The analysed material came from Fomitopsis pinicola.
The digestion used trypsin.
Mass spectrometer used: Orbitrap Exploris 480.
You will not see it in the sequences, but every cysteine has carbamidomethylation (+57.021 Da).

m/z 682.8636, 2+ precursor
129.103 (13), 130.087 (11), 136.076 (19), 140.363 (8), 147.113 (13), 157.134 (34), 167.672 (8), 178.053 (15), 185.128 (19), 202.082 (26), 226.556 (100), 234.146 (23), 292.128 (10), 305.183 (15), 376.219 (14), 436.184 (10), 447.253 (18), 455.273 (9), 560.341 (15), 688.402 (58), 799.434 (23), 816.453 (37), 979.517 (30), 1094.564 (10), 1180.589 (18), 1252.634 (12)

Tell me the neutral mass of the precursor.
By the relation M = (m/z − 1.00728) × 2, M is 1363.713 Da.

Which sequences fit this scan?
IASNYQGALAAASK
Conf.: near certain, 99%

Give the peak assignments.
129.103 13 y1-H2O
130.087 11 y1-NH3
136.076 19 immonium Y
140.363 8 ?
147.113 13 y1
157.134 34 a2
167.672 8 ?
178.053 15 ?
185.128 19 b2
202.082 26 SN internal
226.556 100 ?
234.146 23 y2
292.128 10 YQ internal
305.183 15 y3
376.219 14 y4
436.184 10 ASNY internal
447.253 18 y5
455.273 9 ?
560.341 15 y6
688.402 58 y8
799.434 23 y9-NH3
816.453 37 y9
979.517 30 y10
1094.564 10 ?
1180.589 18 y12
1252.634 12 ?

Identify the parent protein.
NADP-dependent oxidoreductase domain-containing protein (FOMPIDRAFT_1022984, S8FVE3, Fomitopsis schrenkii), residues 260 to 273.